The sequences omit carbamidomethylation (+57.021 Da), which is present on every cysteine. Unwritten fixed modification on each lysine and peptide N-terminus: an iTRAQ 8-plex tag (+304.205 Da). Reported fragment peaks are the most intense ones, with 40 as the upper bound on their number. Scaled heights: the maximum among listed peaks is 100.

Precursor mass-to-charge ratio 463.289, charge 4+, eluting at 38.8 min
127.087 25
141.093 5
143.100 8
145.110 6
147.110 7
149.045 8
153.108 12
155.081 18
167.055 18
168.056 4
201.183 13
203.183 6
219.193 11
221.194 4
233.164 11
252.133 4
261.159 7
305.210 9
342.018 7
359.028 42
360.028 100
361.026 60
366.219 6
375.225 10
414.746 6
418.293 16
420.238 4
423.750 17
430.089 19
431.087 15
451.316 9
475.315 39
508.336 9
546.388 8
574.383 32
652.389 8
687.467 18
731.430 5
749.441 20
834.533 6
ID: IGVIFLGPPGSGK
P(correct): 99%
Formula: C73[13C]14H144N20[15N]2O21 | Backbone bonds with an ion: 10 of 12 | Neutral mass: 1849.127 Da
Peak assignments:
252.133 → internal GPP
305.210 → intact tag
366.219 → y5-H2O++
375.225 → y5++
414.746 → y6-H2O++
418.293 → b1
423.750 → y6++
451.316 → y1
475.315 → b2
508.336 → y2
546.388 → a3
574.383 → b3
652.389 → y4
687.467 → b4
731.430 → y5-H2O
749.441 → y5
834.533 → b5

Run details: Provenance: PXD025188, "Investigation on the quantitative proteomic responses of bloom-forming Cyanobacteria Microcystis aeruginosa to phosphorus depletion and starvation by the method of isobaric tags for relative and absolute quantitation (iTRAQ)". Organism: Microcystis aeruginosa. Sample conditions: strain: FACHB-905; material: cells; medium: BG-11 with varied phosphorus; time: 7 days; mixed conditions: phosphorus 5.4 mg/L (2 replicates), 0.054 mg/L (3 replicates), 0 mg/L (3 replicates); fraction: SCX fraction 5. Peptides were produced with trypsin as the protease. The fragmentation method was HCD, and the measurements were made on Q Exactive HF.